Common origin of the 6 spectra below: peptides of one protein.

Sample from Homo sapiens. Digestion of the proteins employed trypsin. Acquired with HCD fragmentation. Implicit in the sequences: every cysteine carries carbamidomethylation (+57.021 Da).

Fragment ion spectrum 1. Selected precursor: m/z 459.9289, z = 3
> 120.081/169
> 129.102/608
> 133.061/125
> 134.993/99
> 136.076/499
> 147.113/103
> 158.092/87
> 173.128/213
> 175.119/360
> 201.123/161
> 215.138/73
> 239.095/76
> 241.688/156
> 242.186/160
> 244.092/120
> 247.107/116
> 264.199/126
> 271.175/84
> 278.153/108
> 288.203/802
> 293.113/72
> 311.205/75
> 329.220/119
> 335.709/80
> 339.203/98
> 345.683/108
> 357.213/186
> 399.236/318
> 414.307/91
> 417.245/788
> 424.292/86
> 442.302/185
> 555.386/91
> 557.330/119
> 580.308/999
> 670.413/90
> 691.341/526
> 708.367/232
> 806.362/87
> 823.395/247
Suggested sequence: LKSIIDQYELR, 0.98
Explained peaks: 136.076 = imm(Y), 158.092 = y(1)-NH3, 173.128 = int(SI-CO), 175.119 = y(1), 201.123 = int(SI), 242.186 = b(2), 244.092 = int(DQ), 271.175 = y(2)-NH3, 288.203 = y(2), 293.113 = int(YE), 311.205 = b(3)-H2O, 329.220 = b(3), 335.709 = b(6)²⁺, 345.683 = y(5)-H2O²⁺, 399.236 = y(3)-H2O, 414.307 = a(4), 417.245 = y(3), 424.292 = b(4)-H2O, 442.302 = b(4), 555.386 = b(5), 580.308 = y(4), 670.413 = b(6), 691.341 = y(5)-NH3, 708.367 = y(5), 806.362 = y(6)-NH3, 823.395 = y(6)

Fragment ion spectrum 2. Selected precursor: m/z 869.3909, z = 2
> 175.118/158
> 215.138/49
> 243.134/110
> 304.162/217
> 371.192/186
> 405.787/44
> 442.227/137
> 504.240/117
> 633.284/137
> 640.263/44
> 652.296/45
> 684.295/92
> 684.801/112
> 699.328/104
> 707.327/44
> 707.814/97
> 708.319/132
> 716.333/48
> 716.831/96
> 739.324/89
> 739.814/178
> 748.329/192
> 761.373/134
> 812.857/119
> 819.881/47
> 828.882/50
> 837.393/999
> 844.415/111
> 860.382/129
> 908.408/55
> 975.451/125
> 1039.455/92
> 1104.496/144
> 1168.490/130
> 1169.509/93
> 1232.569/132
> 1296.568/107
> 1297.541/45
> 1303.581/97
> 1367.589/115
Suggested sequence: LEQAQEMM(ox)KEAEER, 0.90; LEQAQEM(ox)MKEAEER, 0.05
Explained peaks, taking the likeliest candidate: 175.118 = y(1), 215.138 = a(2), 243.134 = b(2), 304.162 = y(2), 371.192 = b(3), 442.227 = b(4), 504.240 = y(4), 633.284 = y(5), 640.263 = y(10)-NH3²⁺, 652.296 = y(11)-CH4SO²⁺, 684.295 = y(11)²⁺, 684.801 = y(11)²⁺ 13C, 699.328 = b(6), 716.333 = y(12)-CH4SO²⁺, 739.324 = y(12)-H2O²⁺, 739.814 = y(12)-NH3²⁺, 748.329 = y(12)²⁺, 761.373 = y(6), 812.857 = y(13)²⁺, 837.393 = parent-CH4SO²⁺, 844.415 = y(7)-CH4SO, 860.382 = parent-H2O²⁺, 908.408 = y(7), 975.451 = y(8)-CH4SO, 1039.455 = y(8), 1104.496 = y(9)-CH4SO, 1168.490 = y(9), 1296.568 = y(10), 1367.589 = y(11)

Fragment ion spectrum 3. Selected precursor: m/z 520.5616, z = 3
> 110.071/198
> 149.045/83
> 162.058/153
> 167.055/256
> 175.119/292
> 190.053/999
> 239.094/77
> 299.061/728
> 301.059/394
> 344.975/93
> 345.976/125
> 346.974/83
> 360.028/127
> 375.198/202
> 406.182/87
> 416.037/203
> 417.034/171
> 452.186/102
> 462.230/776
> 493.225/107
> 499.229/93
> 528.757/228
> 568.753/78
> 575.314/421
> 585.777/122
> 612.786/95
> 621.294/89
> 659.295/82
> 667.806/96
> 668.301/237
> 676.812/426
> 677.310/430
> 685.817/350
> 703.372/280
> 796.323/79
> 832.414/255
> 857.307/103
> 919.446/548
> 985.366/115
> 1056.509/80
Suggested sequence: (ac)-M(ox)EANHSEQLSAER, 0.99
Explained peaks: 110.071 = imm(H), 162.058 = a(1), 175.119 = y(1), 190.053 = b(1), 375.198 = y(3), 452.186 = int(EANH), 462.230 = y(4), 499.229 = parent-CH4SO³⁺, 528.757 = y(9)²⁺, 575.314 = y(5), 585.777 = y(10)²⁺, 612.786 = y(11)-NH3²⁺, 621.294 = y(11)²⁺, 676.812 = y(12)-H2O²⁺, 677.310 = y(12)-NH3²⁺, 685.817 = y(12)²⁺, 703.372 = y(6), 832.414 = y(7), 857.307 = b(7), 919.446 = y(8), 985.366 = b(8), 1056.509 = y(9)

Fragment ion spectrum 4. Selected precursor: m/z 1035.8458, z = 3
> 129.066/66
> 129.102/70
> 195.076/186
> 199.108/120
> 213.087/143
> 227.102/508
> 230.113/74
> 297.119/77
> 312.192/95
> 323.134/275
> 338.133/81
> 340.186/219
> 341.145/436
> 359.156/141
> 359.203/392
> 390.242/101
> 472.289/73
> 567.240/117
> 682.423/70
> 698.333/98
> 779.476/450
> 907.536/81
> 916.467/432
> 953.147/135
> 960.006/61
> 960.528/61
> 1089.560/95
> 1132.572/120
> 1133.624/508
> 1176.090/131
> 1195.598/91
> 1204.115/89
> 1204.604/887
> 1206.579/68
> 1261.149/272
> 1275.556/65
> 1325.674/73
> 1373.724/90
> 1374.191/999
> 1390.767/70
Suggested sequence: ETQPEIGSSQ(deam)ESADAALKEPEQPPLIPSR, 0.99
Explained peaks: 199.108 = int(PE-CO), 213.087 = b(2)-H2O, 227.102 = int(PE), 230.113 = int(TQ), 340.186 = int(PEI), 341.145 = b(3)-H2O, 359.156 = b(3), 359.203 = y(3), 390.242 = y(7)²⁺, 472.289 = y(4), 567.240 = b(5)-H2O, 682.423 = y(6), 698.333 = b(6), 779.476 = y(7), 907.536 = y(8), 916.467 = y(26)³⁺, 960.006 = y(18)²⁺, 1132.572 = y(21)²⁺, 1133.624 = y(10), 1176.090 = y(22)²⁺, 1195.598 = y(23)-H2O²⁺, 1204.604 = y(23)²⁺, 1261.149 = y(24)²⁺, 1325.674 = y(25)²⁺, 1390.767 = y(12)

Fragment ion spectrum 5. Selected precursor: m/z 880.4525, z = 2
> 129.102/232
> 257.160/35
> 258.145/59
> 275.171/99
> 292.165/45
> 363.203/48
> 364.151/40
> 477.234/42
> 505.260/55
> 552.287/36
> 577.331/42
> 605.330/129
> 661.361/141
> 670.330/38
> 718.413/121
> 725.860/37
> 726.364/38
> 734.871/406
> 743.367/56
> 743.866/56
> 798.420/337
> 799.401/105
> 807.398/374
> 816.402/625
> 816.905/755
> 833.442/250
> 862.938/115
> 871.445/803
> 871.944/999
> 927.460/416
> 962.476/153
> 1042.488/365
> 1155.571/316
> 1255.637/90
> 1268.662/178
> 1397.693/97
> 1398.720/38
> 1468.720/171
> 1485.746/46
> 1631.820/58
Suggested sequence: KYAELLDEHRTEQK, 0.99
Explained peaks: 129.102 = y(1)-H2O, 257.160 = y(2)-H2O, 258.145 = y(2)-NH3, 275.171 = y(2), 292.165 = b(2), 363.203 = b(3), 364.151 = int(YAE), 477.234 = int(YAEL), 505.260 = y(4), 577.331 = a(5), 605.330 = b(5), 661.361 = y(5), 670.330 = b(11)-NH3²⁺, 718.413 = b(6), 725.860 = y(12)-H2O²⁺, 726.364 = y(12)-NH3²⁺, 734.871 = y(12)²⁺, 743.367 = b(12)²⁺, 743.866 = b(12)²⁺ 13C, 798.420 = y(6), 807.398 = b(13)²⁺, 816.402 = y(13)²⁺, 816.905 = y(13)²⁺ 13C, 833.442 = b(7), 871.445 = parent-H2O²⁺, 871.944 = parent-NH3²⁺, 927.460 = y(7), 962.476 = b(8), 1042.488 = y(8), 1155.571 = y(9), 1255.637 = b(10), 1268.662 = y(10), 1397.693 = y(11), 1468.720 = y(12), 1485.746 = b(12), 1631.820 = y(13)

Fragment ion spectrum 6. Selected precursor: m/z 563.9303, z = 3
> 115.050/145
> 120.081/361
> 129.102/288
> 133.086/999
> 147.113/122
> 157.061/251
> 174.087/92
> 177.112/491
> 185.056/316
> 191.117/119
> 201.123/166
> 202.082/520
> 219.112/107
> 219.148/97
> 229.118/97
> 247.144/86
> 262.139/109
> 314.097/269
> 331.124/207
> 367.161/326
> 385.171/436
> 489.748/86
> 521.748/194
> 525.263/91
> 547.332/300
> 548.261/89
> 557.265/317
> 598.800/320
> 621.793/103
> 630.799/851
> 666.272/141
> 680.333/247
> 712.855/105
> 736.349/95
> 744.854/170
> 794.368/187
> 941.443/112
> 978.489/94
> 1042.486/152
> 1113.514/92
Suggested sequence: SNEVFATFKQEM(ox)DK, 0.99
Explained peaks: 120.081 = imm(F), 129.102 = y(1)-H2O, 147.113 = y(1), 174.087 = a(2), 185.056 = b(2)-NH3, 191.117 = int(FA-CO), 201.123 = int(EV-CO), 202.082 = b(2), 219.112 = int(FA), 219.148 = int(VF-CO), 229.118 = int(EV), 247.144 = int(VF), 262.139 = y(2), 314.097 = b(3)-NH3, 331.124 = b(3), 489.748 = y(8)-CH4SO²⁺, 521.748 = y(8)²⁺, 525.263 = y(9)-CH4SO²⁺, 548.261 = y(9)-H2O²⁺, 557.265 = y(9)²⁺, 598.800 = y(10)-CH4SO²⁺, 621.793 = y(10)-H2O²⁺, 630.799 = y(10)²⁺, 666.272 = y(5), 680.333 = y(11)²⁺, 712.855 = y(12)-CH4SO²⁺, 744.854 = y(12)²⁺, 794.368 = y(6), 941.443 = y(7), 978.489 = y(8)-CH4SO, 1042.486 = y(8), 1113.514 = y(9)

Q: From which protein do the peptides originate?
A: Beta-taxilin (TXLNB, Q8N3L3).

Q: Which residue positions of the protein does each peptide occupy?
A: MEANHSEQLSAER (1-13), KYAELLDEHRTEQK (168-181), LKSIIDQYELR (282-292), LEQAQEMMKEAEER (314-327), SNEVFATFKQEMDK (377-390), ETQPEIGSSQESADAALKEPEQPPLIPSR (522-550).

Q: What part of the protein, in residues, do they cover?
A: Of 684 residues, they cover 95 (14%).